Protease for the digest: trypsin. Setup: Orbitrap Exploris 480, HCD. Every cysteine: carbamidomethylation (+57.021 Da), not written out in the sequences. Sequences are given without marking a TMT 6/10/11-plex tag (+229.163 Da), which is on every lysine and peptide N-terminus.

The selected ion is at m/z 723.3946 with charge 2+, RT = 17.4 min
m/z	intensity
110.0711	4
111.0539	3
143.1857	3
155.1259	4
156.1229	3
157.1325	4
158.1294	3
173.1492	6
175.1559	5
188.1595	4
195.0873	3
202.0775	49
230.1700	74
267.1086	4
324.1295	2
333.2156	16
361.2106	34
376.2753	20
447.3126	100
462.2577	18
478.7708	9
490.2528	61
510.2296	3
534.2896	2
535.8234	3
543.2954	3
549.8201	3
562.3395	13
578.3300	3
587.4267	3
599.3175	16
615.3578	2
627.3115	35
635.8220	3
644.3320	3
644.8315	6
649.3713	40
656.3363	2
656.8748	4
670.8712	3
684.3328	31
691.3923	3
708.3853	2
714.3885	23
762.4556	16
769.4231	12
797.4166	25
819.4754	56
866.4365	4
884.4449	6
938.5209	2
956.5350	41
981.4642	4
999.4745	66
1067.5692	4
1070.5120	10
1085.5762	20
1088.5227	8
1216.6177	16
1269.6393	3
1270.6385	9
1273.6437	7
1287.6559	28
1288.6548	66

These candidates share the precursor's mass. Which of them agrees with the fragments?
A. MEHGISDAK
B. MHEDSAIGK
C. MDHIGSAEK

Option A: MEHGISDAK.

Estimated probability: 99%
Matched peaks: 447.3126 (y2), 230.1700 (intact tag), 999.4745 (b7), 490.2528 (b2), 819.4754 (y6), 956.5350 (y7), 649.3713 (y4), 627.3115 (b3), 361.2106 (b1), 684.3328 (b4), 797.4166 (b5), 714.3885 (prec-H2O++), 376.2753 (y1), 1085.5762 (y8), 462.2577 (a2), 333.2156 (a1), 762.4556 (y5), 599.3175 (a3), 562.3395 (y3), 769.4231 (a5), 1070.5120 (b8), 478.7708 (y7++), 884.4449 (b6), 1067.5692 (y8-H2O), 110.0711 (H immonium), 866.4365 (b6-H2O), 267.1086 (int. EH), 981.4642 (b7-H2O), 195.0873 (int. HG), 543.2954 (y8++), 656.3363 (a4), 324.1295 (int. EHG), 938.5209 (y7-H2O), 534.2896 (y8-H2O++)